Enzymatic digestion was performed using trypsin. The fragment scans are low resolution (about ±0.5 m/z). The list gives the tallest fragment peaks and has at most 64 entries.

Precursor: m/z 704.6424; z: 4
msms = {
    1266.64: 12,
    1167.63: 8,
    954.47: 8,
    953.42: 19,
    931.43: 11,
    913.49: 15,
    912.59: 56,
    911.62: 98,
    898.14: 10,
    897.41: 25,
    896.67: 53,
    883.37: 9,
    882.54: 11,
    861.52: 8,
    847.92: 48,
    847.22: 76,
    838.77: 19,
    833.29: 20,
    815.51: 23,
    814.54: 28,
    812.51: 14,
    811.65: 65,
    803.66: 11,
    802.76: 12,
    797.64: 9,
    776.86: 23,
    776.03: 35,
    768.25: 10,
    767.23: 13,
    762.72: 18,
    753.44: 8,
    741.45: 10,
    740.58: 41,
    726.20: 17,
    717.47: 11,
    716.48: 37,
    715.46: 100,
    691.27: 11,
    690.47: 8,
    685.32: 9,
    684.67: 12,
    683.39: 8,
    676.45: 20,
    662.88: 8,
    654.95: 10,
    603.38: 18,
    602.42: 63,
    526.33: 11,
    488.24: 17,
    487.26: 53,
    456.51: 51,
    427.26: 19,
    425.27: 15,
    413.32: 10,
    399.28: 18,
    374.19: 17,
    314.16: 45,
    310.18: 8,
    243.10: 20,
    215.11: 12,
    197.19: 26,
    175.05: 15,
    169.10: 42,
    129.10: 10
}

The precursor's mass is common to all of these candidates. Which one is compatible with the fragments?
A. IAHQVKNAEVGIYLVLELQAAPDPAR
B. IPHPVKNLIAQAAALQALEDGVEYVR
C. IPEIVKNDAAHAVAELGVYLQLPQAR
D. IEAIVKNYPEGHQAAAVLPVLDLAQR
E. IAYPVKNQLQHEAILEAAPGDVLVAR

Answer D: IEAIVKNYPEGHQAAAVLPVLDLAQR. The matched b and y ions number 4 for A, 6 for B, 8 for C, 24 for D and 8 for E.

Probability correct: 99%
Peak labels: 175.05: y1 | 215.11: a2 | 243.10: b2 | 314.16: b3 | 374.19: y3 | 399.28: a4 | 427.26: b4 | 456.51: y8++ | 487.26: y4 | 488.24: y4 iso1 | 526.33: b5 | 602.42: y5 | 603.38: y5 iso1 | 676.45: b12++ | 683.39: y19+++ | 715.46: y6 | 716.48: y6 iso1 | 740.58: b13++ | 776.03: b14++ | 811.65: b15++ | 814.54: y7 | 838.77: b24+++ or b16-NH3++ | 847.22: b16++ | 896.67: b17++ | 911.62: y8 | 912.59: y8 iso1 | 931.43: b8 | 953.42: b18++